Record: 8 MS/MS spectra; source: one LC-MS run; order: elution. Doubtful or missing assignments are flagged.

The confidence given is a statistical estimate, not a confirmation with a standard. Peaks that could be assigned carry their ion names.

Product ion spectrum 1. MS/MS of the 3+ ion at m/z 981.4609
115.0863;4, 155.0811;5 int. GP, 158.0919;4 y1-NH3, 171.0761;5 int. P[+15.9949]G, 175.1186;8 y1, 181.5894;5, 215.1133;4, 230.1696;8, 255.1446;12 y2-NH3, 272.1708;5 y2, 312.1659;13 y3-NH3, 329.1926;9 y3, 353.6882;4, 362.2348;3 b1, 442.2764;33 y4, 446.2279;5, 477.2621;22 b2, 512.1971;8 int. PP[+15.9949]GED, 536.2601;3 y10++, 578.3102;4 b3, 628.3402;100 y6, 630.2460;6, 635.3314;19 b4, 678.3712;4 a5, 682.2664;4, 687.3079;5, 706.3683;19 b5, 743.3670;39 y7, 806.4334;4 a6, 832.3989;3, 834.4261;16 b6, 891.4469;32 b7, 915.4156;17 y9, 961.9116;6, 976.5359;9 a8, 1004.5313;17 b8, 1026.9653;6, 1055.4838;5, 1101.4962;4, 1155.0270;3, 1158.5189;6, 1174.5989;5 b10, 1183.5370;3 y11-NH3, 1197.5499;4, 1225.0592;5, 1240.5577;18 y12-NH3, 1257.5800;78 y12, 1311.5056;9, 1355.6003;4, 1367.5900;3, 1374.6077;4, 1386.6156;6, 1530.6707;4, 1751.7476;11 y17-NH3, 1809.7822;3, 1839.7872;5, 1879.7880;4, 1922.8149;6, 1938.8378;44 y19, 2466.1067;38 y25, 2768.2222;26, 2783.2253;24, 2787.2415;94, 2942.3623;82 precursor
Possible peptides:
* [+304.2071]-GDTGAQGLP[+15.9949]GPP[+15.9949]GEDGERGDDGEIGPR 0.70

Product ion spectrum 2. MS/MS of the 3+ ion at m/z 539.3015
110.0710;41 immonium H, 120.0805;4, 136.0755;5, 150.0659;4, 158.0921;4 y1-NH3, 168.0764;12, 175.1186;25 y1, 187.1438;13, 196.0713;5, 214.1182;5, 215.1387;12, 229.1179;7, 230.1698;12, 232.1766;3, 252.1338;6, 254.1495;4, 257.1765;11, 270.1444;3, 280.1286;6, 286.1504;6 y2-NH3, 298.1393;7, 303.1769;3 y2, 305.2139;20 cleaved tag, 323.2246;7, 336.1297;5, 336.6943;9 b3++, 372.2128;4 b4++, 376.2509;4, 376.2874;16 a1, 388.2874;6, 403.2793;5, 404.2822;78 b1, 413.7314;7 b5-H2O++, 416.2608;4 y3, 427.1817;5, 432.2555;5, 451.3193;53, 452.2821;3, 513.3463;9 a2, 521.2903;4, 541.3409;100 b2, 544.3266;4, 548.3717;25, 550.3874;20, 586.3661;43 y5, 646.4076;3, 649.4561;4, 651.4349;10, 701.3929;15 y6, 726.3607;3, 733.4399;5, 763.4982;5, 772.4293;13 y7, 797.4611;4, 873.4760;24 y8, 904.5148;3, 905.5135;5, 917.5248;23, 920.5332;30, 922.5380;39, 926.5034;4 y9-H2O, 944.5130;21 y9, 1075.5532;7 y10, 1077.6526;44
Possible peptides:
* [+304.2071]-VHMATADGLIQR 0.99
Monoisotopic mass: 1614.8837 Da
Precursor error: -0.6 ppm
Bond coverage: 10 of 11

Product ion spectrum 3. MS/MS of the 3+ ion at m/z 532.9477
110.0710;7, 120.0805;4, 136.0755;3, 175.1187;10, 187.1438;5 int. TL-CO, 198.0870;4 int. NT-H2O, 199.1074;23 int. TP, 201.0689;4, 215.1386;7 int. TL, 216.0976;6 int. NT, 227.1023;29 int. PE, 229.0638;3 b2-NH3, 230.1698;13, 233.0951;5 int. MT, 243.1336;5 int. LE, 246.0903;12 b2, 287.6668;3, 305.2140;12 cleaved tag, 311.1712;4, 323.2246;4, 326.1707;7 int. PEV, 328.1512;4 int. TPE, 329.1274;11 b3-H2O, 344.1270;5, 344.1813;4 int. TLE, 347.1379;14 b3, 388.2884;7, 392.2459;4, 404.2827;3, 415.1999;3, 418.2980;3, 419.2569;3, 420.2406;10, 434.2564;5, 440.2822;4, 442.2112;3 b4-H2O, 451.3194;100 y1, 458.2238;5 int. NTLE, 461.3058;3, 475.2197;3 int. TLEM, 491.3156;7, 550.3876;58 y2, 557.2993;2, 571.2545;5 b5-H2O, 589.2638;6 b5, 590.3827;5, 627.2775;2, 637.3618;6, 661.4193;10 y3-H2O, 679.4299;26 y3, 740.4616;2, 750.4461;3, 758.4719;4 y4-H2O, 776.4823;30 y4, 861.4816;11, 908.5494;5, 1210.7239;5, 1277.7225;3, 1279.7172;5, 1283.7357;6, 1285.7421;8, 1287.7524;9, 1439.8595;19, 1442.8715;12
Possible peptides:
* MNTLEMTPEVK[+304.2071] 0.99
Monoisotopic mass: 1595.8224 Da
Precursor error: -0.7 ppm
Bond coverage: 7 of 10

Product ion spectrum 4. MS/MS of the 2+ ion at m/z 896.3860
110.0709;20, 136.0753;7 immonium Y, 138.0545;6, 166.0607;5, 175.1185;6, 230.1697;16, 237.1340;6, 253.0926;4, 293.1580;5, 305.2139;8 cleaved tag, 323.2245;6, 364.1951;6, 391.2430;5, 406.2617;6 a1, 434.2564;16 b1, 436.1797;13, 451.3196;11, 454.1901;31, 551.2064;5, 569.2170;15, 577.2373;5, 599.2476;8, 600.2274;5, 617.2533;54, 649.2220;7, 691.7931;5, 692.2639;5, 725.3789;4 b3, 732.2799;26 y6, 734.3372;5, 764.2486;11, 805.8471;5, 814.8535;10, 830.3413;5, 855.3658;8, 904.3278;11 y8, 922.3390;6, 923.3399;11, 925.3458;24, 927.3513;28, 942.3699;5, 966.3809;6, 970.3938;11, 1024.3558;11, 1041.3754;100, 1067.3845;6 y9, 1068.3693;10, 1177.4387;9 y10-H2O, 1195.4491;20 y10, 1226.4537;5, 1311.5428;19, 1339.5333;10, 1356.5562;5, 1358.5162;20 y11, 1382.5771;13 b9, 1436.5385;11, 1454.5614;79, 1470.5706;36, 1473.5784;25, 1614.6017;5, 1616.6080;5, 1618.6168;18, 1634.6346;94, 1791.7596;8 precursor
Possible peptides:
* [+304.2071]-EYQYGDDQGIDY with a sodium ion in place of a proton (+21.982 Da) (unlocalised) 0.40

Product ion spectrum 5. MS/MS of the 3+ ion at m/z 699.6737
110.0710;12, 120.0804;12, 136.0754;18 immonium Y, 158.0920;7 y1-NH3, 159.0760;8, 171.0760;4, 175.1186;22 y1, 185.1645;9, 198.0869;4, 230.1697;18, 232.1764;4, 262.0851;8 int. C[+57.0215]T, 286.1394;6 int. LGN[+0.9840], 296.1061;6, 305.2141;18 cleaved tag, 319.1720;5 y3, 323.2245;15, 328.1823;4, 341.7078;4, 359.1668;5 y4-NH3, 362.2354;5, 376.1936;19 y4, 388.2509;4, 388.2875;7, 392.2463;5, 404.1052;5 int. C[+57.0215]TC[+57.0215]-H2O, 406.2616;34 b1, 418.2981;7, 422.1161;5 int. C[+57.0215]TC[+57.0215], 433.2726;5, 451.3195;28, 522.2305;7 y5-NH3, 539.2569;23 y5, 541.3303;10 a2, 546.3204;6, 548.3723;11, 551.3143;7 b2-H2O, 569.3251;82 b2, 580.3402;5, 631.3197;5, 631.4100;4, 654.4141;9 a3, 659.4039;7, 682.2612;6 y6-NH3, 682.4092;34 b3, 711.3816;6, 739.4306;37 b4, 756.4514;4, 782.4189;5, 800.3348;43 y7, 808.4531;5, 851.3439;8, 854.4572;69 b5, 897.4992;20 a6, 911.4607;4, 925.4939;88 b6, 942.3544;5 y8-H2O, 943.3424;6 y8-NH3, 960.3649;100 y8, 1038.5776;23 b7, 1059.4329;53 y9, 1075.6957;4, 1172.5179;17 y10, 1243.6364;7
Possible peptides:
* [+304.2071]-TYLGN[+0.9840]ALVC[+57.0215]TC[+57.0215]YGGSR 0.99
Monoisotopic mass: 2095.9992 Da
Precursor error: +0.1 ppm
Bond coverage: 13 of 15

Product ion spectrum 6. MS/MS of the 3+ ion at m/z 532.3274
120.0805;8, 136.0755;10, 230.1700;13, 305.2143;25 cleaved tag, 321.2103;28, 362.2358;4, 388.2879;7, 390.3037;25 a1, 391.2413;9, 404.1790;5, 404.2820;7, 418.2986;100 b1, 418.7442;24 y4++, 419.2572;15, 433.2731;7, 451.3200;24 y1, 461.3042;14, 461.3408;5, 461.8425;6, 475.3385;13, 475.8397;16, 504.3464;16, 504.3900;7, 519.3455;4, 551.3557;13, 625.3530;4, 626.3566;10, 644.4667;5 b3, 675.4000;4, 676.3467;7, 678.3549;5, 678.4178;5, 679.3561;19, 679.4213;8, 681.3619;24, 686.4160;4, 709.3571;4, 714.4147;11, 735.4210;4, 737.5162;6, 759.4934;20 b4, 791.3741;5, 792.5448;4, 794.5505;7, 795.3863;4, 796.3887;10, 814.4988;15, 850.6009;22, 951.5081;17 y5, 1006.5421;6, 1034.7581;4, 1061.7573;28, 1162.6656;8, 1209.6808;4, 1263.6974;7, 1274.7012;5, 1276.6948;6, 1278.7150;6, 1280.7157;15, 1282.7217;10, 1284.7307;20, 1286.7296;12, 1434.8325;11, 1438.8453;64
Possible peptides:
* [+304.2071]-LLLDQEQK[+304.2071] 0.60

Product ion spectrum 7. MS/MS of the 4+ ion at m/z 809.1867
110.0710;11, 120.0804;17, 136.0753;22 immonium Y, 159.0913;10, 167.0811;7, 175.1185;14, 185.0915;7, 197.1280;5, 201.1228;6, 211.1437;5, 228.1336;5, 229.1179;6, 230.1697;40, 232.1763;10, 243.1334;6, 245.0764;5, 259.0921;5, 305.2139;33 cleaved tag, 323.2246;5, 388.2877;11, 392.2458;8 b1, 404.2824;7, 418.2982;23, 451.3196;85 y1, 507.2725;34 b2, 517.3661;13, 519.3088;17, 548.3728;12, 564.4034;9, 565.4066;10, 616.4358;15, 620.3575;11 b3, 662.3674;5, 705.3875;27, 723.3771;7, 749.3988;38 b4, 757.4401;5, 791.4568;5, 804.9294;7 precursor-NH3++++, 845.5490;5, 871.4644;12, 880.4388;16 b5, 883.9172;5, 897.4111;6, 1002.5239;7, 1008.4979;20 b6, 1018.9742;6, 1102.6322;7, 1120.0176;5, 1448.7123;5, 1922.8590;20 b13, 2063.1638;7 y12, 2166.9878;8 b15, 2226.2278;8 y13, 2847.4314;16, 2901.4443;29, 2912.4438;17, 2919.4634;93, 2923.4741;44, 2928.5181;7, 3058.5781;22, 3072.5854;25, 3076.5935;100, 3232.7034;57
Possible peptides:
* [+304.2071]-SDLEMQYETLQEELMALK[+304.2071]K[+304.2071] plus a sodium ion in place of a proton (+21.982 Da), site not determined 0.90

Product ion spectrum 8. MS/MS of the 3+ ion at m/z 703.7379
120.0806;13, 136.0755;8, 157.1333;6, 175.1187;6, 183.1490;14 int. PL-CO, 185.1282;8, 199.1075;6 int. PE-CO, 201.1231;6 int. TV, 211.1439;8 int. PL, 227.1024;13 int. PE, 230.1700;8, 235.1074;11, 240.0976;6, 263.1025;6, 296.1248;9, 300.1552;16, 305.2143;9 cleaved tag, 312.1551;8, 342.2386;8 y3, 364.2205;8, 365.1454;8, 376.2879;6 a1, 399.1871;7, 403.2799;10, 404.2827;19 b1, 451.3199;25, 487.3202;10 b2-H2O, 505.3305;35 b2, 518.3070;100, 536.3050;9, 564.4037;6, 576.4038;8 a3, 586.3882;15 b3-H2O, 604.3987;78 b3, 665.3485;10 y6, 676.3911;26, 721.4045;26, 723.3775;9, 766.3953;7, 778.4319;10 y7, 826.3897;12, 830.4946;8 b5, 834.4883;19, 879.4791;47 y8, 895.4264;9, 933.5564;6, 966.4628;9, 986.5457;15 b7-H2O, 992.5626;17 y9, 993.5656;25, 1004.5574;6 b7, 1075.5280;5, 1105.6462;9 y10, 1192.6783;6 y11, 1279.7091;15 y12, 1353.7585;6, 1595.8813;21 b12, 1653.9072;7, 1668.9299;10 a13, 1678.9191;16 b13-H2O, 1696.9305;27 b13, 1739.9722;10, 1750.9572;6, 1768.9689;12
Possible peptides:
* [+304.2071]-VTVPESSLITLETAPLL plus a sodium ion in place of a proton (+21.982 Da), site not determined 0.90

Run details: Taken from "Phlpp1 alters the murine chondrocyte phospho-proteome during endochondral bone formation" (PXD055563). The sample analysed here came from Mus musculus. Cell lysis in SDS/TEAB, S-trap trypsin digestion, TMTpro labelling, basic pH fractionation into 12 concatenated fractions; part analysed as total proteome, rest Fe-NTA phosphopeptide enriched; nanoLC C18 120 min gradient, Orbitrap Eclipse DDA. Peptides were generated by digestion with trypsin.